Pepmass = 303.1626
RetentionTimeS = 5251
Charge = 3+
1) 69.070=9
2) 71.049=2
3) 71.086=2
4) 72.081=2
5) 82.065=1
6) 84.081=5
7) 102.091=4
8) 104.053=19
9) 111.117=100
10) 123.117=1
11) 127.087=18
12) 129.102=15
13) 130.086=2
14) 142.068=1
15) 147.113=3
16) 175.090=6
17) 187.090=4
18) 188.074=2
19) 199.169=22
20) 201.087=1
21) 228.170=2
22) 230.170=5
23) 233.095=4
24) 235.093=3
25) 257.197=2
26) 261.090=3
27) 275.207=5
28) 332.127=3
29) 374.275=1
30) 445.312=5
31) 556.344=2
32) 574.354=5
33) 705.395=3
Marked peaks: 72.08 -> imm. V | 84.08 -> imm. K-NH3 | 104.05 -> imm. M | 129.10 -> y1-H2O | 130.09 -> y1-NH3 | 147.11 -> y1 | 175.09 -> a2 | 257.20 -> y2-H2O | 275.21 -> y2 | 332.13 -> internal MEA | 374.28 -> y3 | 445.31 -> y4 | 556.34 -> y5-H2O | 574.35 -> y5 | 705.40 -> y6
Peptide call: AMMEAVKK
Certainty: confident
Elemental formula: C38H70N10O11S2
Calculated monoisotopic mass: 906.4667 Da
Error: -0.8 ppm
Explained intensity: 30%
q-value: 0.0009
Protein match: Putative peptidyl-prolyl cis-trans isomerase HP_0175 (HP_0175, P56112)

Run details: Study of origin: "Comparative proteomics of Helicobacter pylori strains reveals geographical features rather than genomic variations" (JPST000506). Sample conditions: organism: Helicobacter pylori. Proteolysis was carried out with trypsin.